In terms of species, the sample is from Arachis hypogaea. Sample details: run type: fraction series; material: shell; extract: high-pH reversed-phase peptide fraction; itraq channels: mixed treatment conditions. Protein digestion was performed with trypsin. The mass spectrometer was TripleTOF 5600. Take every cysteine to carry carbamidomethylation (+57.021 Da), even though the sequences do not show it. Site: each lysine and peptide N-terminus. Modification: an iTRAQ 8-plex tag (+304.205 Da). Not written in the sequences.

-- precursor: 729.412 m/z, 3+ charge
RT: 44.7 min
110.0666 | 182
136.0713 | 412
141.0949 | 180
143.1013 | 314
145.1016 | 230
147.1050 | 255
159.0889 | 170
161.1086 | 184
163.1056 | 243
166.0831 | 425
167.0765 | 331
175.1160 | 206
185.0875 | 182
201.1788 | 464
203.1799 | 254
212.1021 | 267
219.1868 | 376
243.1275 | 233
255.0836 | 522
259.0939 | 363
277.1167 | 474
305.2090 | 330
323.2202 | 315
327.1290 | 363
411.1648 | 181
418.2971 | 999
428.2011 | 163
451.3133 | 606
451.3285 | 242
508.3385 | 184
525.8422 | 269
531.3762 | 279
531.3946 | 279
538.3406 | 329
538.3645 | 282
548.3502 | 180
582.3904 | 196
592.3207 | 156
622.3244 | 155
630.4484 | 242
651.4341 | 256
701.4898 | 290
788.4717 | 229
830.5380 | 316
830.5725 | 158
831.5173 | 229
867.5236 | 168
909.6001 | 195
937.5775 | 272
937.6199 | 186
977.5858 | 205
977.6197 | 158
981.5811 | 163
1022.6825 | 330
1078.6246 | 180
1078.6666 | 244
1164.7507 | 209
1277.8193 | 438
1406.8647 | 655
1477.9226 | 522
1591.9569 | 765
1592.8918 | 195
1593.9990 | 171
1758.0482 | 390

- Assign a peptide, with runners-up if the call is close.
  * LLVAEFMPNDTLSK, 99%

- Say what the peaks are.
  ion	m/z
y1+	451.3133
y2+	538.3406
y3+	651.4341
y5+	867.5236
y7+	1078.6246
b1+	418.2971
b2+	531.3762
b3+	630.4484
b4+	701.4898
b5+	830.5380
b6+	977.5858
PND internal	327.1290

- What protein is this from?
  non-specific serine/threonine protein kinase (Ahy_B01g053353, A0A445ARL4), residues 134 to 147; it is shared, with other genes numbering 1.

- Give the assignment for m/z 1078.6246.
  For m/z 1078.6246, the assignment is y7+: the last 7 residues (PNDTLSK), charge 1+.

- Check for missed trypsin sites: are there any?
  None.